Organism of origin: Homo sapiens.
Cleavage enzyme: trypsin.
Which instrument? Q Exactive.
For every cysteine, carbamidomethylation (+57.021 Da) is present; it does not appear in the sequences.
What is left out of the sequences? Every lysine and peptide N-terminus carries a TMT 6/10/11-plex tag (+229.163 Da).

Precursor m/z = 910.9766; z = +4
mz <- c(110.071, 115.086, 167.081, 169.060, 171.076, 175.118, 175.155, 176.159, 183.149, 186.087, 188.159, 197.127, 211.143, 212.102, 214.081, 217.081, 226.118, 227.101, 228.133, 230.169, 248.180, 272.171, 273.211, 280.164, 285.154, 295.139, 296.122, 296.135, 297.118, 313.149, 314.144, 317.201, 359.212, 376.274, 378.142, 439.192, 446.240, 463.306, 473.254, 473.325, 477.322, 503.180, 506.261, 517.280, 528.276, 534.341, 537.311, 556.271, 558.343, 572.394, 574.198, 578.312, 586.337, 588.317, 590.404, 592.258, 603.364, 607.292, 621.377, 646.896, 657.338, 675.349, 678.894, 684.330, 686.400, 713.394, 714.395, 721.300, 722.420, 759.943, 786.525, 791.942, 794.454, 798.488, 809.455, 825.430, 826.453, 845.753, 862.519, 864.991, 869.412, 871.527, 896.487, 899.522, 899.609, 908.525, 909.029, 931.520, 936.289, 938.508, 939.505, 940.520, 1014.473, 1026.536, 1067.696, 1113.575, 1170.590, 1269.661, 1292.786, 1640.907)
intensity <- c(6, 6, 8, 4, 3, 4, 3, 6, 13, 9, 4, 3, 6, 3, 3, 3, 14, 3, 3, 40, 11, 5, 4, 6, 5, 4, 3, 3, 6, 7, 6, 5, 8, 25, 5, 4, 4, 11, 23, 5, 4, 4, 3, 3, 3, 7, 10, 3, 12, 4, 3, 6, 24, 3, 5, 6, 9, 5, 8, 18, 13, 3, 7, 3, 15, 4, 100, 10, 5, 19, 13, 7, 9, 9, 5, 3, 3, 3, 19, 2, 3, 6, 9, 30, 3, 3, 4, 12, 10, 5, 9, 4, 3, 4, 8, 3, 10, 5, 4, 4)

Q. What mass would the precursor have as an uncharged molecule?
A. From (m/z − 1.00728) × 4 we get 3639.877 Da.

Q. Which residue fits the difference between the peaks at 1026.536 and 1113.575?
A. A difference of 87.039 is observed; it matches serine (S), residue mass 87.032.

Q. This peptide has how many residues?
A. 28 residues long.

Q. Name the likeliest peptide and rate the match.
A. ENLQPQSSGVQGQVPIS(ph)PEPLQRPEM(ox)LK
Match confidence: 0.99

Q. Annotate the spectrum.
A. 230.169: intact tag, 285.154: internal-GVQ, 295.139: internal-PQS-H2O, 313.149: internal-PQS, 314.144: internal-QGQ, 359.212: b1, 376.274: y1, 378.142: internal-PIS(ph), 473.254: b2, 556.271: internal-PQSSGV, 558.343: a3, 572.394: y3-CH4SO, 586.337: b3, 646.896: y9-CH4SO^2, 678.894: y9^2, 686.400: a4, 714.395: b4, 759.943: y11-CH4SO^2, 791.942: y11^2, 798.488: y5-CH4SO, 826.453: y12-H3PO4^2, 931.520: y14-H3PO4^2, 939.505: b6, 1026.536: b7, 1113.575: b8, 1170.590: b9, 1269.661: b10, 1292.786: y9-CH4SO